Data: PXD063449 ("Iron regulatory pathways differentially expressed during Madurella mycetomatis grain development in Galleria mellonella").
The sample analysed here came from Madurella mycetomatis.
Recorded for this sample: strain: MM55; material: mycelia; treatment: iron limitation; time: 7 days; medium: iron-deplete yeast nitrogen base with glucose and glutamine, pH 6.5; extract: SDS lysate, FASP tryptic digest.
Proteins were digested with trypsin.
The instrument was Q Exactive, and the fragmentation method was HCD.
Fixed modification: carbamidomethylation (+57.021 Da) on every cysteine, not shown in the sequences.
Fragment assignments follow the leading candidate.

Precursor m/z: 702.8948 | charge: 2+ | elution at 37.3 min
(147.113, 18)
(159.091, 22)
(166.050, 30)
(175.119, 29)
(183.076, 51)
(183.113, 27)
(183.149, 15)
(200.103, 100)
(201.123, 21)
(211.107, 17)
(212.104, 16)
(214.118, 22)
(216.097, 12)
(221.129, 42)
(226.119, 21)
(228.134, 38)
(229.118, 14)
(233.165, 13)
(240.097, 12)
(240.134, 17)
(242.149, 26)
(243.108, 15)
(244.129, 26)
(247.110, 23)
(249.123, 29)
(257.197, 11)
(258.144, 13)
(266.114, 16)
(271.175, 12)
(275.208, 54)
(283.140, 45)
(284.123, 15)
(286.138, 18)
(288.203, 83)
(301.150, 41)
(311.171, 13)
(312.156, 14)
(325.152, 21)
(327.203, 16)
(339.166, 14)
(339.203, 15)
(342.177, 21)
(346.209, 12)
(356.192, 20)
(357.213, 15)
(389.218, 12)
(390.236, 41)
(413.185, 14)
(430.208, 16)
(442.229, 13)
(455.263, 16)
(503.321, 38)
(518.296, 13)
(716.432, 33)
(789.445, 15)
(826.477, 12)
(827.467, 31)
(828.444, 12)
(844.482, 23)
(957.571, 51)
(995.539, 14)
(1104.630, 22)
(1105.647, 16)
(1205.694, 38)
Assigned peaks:
ion	m/z
y1	147.113
b2-NH3	183.076
b2	200.103
internal-ID-CO	201.123
internal-NV	214.118
internal-TF-CO	221.129
internal-ID	229.118
internal-LQ	242.149
internal-QN	243.108
internal-DK	244.129
internal-TF	249.123
y2-H2O	257.197
y2	275.208
b3-H2O	283.140
b3-NH3	284.123
b3	301.150
internal-NVI	327.203
internal-QNV	342.177
internal-LQN	356.192
internal-IDK	357.213
internal-FLQ	389.218
y3	390.236
b4-H2O	430.208
internal-NVID	442.229
internal-LQNV	455.263
y4	503.321
y6	716.432
y7-H2O	826.477
y7-NH3	827.467
y7	844.482
y8	957.571
y9	1104.630
y10	1205.694
Potential peptides:
  AQTFLQNVIDKK (almost certain)
Mods: none
Formula: C63H105N17O19
Calculated monoisotopic mass: 1403.7773 Da
Mass error: -1.6 ppm
Species: Madurella mycetomatis
Observed mass: 1403.775 Da
Order taken from the database: A1-Q2, N7-V8